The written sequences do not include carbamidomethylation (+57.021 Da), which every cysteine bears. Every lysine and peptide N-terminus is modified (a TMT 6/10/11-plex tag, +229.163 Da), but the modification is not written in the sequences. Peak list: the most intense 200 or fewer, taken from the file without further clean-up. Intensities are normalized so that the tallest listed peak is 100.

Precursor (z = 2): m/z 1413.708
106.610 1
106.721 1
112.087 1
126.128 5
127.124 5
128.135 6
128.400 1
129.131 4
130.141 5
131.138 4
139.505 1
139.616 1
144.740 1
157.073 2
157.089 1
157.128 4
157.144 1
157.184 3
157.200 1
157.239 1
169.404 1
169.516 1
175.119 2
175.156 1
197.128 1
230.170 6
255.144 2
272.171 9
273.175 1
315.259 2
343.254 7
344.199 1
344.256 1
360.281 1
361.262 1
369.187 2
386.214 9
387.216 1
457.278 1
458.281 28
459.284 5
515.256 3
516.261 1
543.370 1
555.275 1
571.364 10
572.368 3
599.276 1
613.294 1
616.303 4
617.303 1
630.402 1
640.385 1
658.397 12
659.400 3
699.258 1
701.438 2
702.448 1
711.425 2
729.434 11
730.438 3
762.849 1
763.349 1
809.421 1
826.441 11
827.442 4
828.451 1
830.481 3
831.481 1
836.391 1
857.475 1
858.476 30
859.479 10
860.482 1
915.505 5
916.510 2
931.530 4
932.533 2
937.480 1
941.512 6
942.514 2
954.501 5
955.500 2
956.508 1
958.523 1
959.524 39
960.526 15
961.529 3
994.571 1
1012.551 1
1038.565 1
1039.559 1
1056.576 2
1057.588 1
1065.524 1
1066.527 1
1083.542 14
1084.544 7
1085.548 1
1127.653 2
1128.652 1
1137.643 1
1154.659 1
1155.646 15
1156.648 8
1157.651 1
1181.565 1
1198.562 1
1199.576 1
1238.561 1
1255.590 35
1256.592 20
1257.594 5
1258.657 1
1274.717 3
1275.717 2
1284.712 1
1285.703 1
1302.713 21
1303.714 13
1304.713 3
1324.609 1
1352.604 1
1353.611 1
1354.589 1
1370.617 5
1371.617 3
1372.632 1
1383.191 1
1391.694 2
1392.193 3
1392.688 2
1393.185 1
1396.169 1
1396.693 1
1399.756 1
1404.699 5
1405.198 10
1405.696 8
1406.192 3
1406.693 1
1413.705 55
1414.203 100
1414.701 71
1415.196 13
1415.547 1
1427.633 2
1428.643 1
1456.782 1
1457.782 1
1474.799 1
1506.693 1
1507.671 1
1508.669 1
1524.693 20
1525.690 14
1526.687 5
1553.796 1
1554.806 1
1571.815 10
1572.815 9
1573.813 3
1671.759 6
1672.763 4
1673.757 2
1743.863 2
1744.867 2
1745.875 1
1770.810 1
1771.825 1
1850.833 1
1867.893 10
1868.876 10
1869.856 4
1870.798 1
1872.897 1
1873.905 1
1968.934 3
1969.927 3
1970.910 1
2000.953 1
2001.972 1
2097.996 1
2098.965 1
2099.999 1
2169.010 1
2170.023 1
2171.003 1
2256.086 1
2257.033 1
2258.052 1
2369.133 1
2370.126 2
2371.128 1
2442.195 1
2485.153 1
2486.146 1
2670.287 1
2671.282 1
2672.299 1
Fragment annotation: prec^2 13C at 1414.20, prec^2 13C2 at 1414.70, prec^2 at 1413.71, b7 at 959.52, y11 at 1255.59, b6 at 858.48, b2 at 458.28, b10 at 1302.71, y11 13C at 1256.59, y14 at 1524.69, b7 13C at 960.53, b9 at 1155.65, y14 13C at 1525.69, y9 at 1083.54, prec^2 13C3 at 1415.20, b10 13C at 1303.71, b4 at 658.40, y7 at 826.44, b5 at 729.43, b3 at 571.36, b6 13C at 859.48, b13 at 1571.82, y17 at 1867.89, prec-17^2 at 1405.20, y3 at 386.21, y2 at 272.17, b13 13C at 1572.82, prec-17^2 13C at 1405.70, b9 13C at 1156.65, b1 at 343.25, y9 13C at 1084.54, cleaved tag at 230.17, reporter ion at 128.14, b7-18 at 941.51, y15 at 1671.76, y8 at 954.50, reporter ion at 130.14, reporter ion at 126.13, y11 13C2 at 1257.59, reporter ion at 127.12, prec-18^2 at 1404.70, b2 13C at 459.28, y14 13C2 at 1526.69, y12 at 1370.62, y15 13C at 1672.76, y7 13C at 827.44, y5 at 616.30, reporter ion at 129.13, a7 at 931.53, reporter ion at 131.14, b10 13C2 at 1304.71, b5 13C at 730.44, b4 13C at 659.40, a10 at 1274.72, a6 at 830.48, y18 at 1968.93, y18 13C at 1969.93, y12 13C at 1371.62, prec-17^2 13C2 at 1406.19, y4 at 515.26, b7 13C2 at 961.53, b13 13C2 at 1573.81, b3 13C at 572.37, a1 at 315.26, y8 13C at 955.50, y3-17 at 369.19, b7-18 13C at 942.51, y1 at 175.12, y13 at 1427.63, b15 at 1743.86, a5 at 701.44, y2-17 at 255.14, b15 13C at 1744.87, a10 13C at 1275.72, a9 at 1127.65, y22 13C at 2370.13, y15 13C2 at 1673.76, b5-18 at 711.43, b8 at 1056.58, a7 13C at 932.53, b9 13C2 at 1157.65, y3 13C at 387.22, b6 13C2 at 860.48, a3 at 543.37, b12 at 1456.78, y9 13C2 at 1085.55, y12-18 at 1352.60, b17 13C at 2001.97, y12-18 13C at 1353.61, y13 13C at 1428.64, b17 at 2000.95, y5 13C at 617.30, a4 at 630.40, y14-17 at 1507.67, y22 at 2369.13, y7-17 at 809.42, y10 at 1198.56, a6 13C at 831.48, a9 13C at 1128.65, b1 13C at 344.26, y20 13C at 2170.02, y8-17 at 937.48, y14^2 at 762.85, y2 13C at 273.18, b4-18 at 640.39, b12 13C at 1457.78, b8-18 at 1038.57, b10-18 at 1284.71, y22 13C2 at 2371.13, y20 at 2169.01, b16 13C at 1873.91, y7 13C2 at 828.45, y12 13C2 at 1372.63, internal PV at 197.13, b9-18 at 1137.64, y11-17 at 1238.56, b13-18 at 1553.80, b15 13C2 at 1745.88, b16 at 1872.90, b8 13C at 1057.59, y9-18 13C at 1066.53, internal PVF at 344.20, y15^2 at 836.39, b8-18 13C at 1039.56, y14-17 13C at 1508.67, y14^2 13C at 763.35, a5 13C at 702.45, prec-17^2 13C3 at 1406.69, y9-18 at 1065.52, internal PLTEN at 555.28, y14-18 at 1506.69, y5-17 at 599.28, immonium R-17 at 112.09, b13-18 13C at 1554.81, b11 at 1399.76, y4 13C at 516.26, y8 13C2 at 956.51, internal PVFPGN[+0.9840] at 613.29
Proposed peptide: LDLSAETPVFPGN[+0.9840]GDEQPLTENPR, probability 99%
PTMs: deamidation on N13
Elemental formula: C120[13C]4H193N30[15N]O44
Theoretical neutral mass: 2825.3922 Da
Intensity explained: 92%
Bonds covered: 22 of 23
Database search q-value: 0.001
Taxon: Rattus norvegicus
Order taken from the database: P18-L19

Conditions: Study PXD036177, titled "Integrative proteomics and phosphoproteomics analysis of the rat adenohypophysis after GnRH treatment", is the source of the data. Material from Rattus norvegicus was analysed. Recorded for this sample: material: adenohypophysis; multiplexed conditions: negative control and GnRH (gonadorelin) treated. The proteins had been digested by trypsin. Spectra were recorded on Q Exactive HF using HCD fragmentation.